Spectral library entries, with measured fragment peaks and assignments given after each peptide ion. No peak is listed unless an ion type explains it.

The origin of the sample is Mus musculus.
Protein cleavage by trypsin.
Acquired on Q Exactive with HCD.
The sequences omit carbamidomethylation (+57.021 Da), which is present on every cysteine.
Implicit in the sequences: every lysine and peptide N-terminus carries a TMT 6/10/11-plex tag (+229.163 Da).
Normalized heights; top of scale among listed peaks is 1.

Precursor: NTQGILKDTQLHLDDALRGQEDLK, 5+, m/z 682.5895
102.056 0.093 = imm(E)
110.072 1.000 = imm(H)
143.118 0.095 = internal GI-28
171.113 0.043 = internal GI
223.156 0.165 = internal LH-28
230.170 0.662 = tag ion
251.151 0.141 = internal LH
302.098 0.045 = internal DDA
344.214 0.145 = b1
376.276 0.351 = y1
445.264 0.048 = b2
489.361 0.407 = y2
573.321 0.092 = b3
580.314 0.090 = y13(3+)
594.354 0.123 = y8(2+)
604.385 0.092 = y3
607.387 0.224 = b7(2+)
629.870 0.435 = y9(2+)
630.338 0.161 = b4
664.901 0.751 = b8(2+)
687.382 0.284 = y10(2+)
706.419 0.226 = b9-18(2+)
706.919 0.281 = b9-17(2+)
715.426 0.163 = b9(2+)
743.423 0.124 = b5
744.899 0.328 = y11(2+)
770.448 0.045 = b10-18(2+)
770.947 0.097 = b10-17(2+)
779.453 0.348 = b10(2+)
801.439 0.333 = y12(2+)
801.941 0.370 = y12(2+)+i
835.996 0.210 = b11(2+)
856.514 0.044 = b6
869.967 0.100 = y13(2+)
918.507 0.141 = y6
Chance of being right: 0.99

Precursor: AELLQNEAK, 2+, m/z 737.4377
230.170 1.000 = tag ion
242.150 0.013 = internal LQ
273.212 0.195 = a1
301.207 0.248 = b1
376.275 0.344 = y1
402.255 0.176 = a2
430.249 0.727 = b2
447.312 0.327 = y2
515.339 0.091 = a3
543.334 0.395 = b3
558.344 0.032 = y3-18
576.355 0.100 = y3
628.423 0.062 = a4
656.417 0.236 = b4
673.373 0.023 = y4-17
690.398 0.152 = y4
728.929 0.056 = precursor-17(2+)
784.477 0.125 = b5
800.444 0.041 = y5-18
801.433 0.084 = y5-17
818.457 0.101 = y5
898.522 0.074 = b6
899.520 0.074 = b6+i
931.540 0.101 = y6
999.568 0.026 = a7
1027.559 0.076 = b7
1028.561 0.078 = b7+i
1044.627 0.041 = y7
1045.630 0.047 = y7+i
1098.603 0.034 = b8
1099.602 0.035 = b8+i
Chance of being right: 0.99

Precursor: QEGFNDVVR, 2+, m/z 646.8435
102.056 0.034 = imm(E)
112.087 0.080 = imm(R-17)
120.081 0.208 = imm(F)
157.108 0.041 = y1-18
158.093 0.191 = y1-17
171.149 0.078 = internal VV-28
175.119 1.000 = y1
199.144 0.039 = internal VV
230.077 0.077 = internal ND
230.170 0.745 = tag ion
257.161 0.111 = y2-17
274.187 0.091 = y2
329.146 0.042 = internal NDV
330.234 0.167 = a1
358.229 0.295 = b1
373.256 0.687 = y3
459.277 0.075 = a2
487.272 0.228 = b2
544.293 0.207 = b3
585.299 0.029 = y5-17
638.331 0.058 = precursor-17(2+)
663.365 0.063 = a4
691.361 0.169 = b4
805.403 0.058 = b5
806.415 0.187 = y7
903.407 0.067 = b6-17
920.432 0.630 = b6
935.460 0.083 = y8
1019.500 0.104 = b7
Chance of being right: 0.99

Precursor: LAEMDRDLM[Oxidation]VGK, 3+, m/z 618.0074
112.087 0.034 = imm(R-17)
230.170 0.889 = tag ion
315.259 0.160 = a1
343.254 0.216 = b1
376.275 0.181 = y1
414.291 0.157 = b2
433.297 0.433 = y2
473.253 0.040 = b6(2+)
515.338 0.054 = a3
522.255 0.031 = b7-17(2+)
530.768 0.198 = b7(2+)
532.365 0.234 = y3
543.334 0.252 = b3
596.674 1.000 = precursor-64(3+)
615.402 0.221 = y4-64
674.372 0.101 = b4
728.488 0.103 = y5-64
789.401 0.194 = b5
843.511 0.050 = y6-64
1043.501 0.146 = b7-17
Chance of being right: 0.99

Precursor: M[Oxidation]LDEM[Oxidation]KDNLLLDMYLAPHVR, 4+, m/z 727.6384
104.053 0.218 = imm(M)
110.072 0.209 = imm(H)
136.076 0.828 = imm(Y)
175.119 0.480 = y1
206.127 0.151 = y3(2+)
209.140 0.068 = internal HV-28
230.170 0.447 = tag ion
235.119 0.472 = internal PH
237.135 0.130 = internal HV
254.653 0.198 = y4(2+)
274.188 0.128 = y2
334.188 0.068 = internal PHV
342.202 0.068 = internal LLD
377.208 0.101 = b1
394.220 0.101 = y3-17
411.247 0.136 = y3
490.287 0.075 = b2
491.272 0.192 = y4-17
508.300 1.000 = y4
541.319 0.227 = b3-64
579.336 0.628 = y5
587.334 0.077 = internal KDN
605.316 0.172 = b3
619.833 0.068 = b6(2+)
677.344 0.085 = b7(2+)
692.420 0.538 = y6
734.364 0.393 = b4
790.907 0.273 = b9(2+)
847.448 0.115 = b10(2+)
855.484 0.255 = y7
961.504 0.202 = b12(2+)
986.526 0.119 = y8
1101.550 0.101 = y9
Chance of being right: 0.99